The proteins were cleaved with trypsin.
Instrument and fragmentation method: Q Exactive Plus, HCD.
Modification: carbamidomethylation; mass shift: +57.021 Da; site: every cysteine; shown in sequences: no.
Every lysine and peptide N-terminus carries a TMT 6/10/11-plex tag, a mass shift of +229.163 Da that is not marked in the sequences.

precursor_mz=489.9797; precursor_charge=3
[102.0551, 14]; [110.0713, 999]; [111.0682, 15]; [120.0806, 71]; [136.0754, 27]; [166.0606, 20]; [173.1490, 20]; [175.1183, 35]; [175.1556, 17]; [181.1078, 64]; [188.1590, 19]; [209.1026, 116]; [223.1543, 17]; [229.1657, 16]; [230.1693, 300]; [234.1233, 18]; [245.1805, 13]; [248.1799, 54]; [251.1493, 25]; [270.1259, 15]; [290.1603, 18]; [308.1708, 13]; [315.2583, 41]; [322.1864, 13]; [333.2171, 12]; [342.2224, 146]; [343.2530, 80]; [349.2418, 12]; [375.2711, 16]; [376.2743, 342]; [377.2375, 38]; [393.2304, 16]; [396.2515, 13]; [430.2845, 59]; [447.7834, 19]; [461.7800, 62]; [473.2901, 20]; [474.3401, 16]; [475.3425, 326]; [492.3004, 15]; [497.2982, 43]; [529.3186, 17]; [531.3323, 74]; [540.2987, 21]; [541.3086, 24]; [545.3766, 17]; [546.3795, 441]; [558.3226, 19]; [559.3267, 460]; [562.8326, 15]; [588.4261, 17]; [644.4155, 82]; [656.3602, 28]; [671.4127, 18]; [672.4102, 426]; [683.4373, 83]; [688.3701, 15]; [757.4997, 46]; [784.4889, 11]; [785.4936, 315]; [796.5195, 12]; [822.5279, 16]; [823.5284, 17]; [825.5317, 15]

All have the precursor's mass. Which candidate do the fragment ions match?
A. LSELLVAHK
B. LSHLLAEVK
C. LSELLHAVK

C - LSELLHAVK.

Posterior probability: 0.99
Fragment annotation: 376.2743 y1, 475.3425 y2, 546.3795 y3, 683.4373 y4, 342.2224 y4++, 796.5195 y5, 343.2530 b1, 430.2845 b2, 559.3267 b3, 672.4102 b4, 785.4936 b5, 461.7800 b6++, 497.2982 b7++, 315.2583 a1, 531.3323 a3, 644.4155 a4, 757.4997 a5, 181.1078 HA-CO internal, 209.1026 HA internal, 223.1543 LH-CO internal, 251.1493 LH internal, 308.1708 HAV internal, 322.1864 LHA internal, 102.0551 Imm-E, 110.0713 Imm-H, 230.1693 whole tag